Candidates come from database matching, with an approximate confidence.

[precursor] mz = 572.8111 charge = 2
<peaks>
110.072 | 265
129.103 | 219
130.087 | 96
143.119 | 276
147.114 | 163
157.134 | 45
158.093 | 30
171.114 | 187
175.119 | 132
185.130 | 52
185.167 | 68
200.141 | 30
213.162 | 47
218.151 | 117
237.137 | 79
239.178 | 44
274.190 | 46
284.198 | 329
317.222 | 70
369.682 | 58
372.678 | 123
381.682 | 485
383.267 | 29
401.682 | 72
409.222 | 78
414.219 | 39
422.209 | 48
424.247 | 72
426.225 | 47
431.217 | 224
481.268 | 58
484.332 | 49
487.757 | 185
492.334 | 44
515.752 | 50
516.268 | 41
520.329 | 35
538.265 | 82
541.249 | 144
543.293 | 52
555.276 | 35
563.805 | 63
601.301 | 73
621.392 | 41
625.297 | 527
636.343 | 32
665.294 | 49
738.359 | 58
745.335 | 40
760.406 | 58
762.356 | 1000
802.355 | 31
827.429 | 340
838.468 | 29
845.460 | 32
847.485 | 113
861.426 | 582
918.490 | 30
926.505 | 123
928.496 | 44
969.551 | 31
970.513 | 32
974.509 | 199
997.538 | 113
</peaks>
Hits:
1. GIIVHSEYAR, probability 99%
Modifications: none | Molecular formula: C51H81N15O15 | Error: +3.5 ppm | Bonds covered: 7 of 9 | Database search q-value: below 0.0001 | Source protein: Glycosyl transferase, family 1 (DEACI_0194, A0A8S0W1M8) | Location: 168-177 | Protein's organism: Acididesulfobacillus acetoxydans | Measured neutral mass: 1143.608 Da
Fragment ions:
- 110.072: imm(H)
- 143.119: a2
- 158.093: y1-NH3
- 171.114: b2
- 175.119: y1
- 185.167: int IV-CO
- 213.162: int IV
- 237.137: int VH
- 284.198: b3
- 372.678: y6-H2O²⁺
- 381.682: y6²⁺
- 383.267: b4
- 409.222: y3
- 422.209: y7-H2O²⁺
- 431.217: y7²⁺
- 487.757: y8²⁺
- 492.334: a5
- 520.329: b5
- 538.265: y4
- 563.805: precursor-H2O²⁺
- 625.297: y5
- 745.335: y6-NH3
- 762.356: y6
- 861.426: y7
- 970.513: b9
- 974.509: y8

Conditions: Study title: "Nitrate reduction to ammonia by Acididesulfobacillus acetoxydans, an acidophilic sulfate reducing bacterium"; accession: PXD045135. Material from Acididesulfobacillus acetoxydans was analysed. Enzyme: trypsin. Instrument and fragmentation method: Orbitrap Exploris 480, HCD.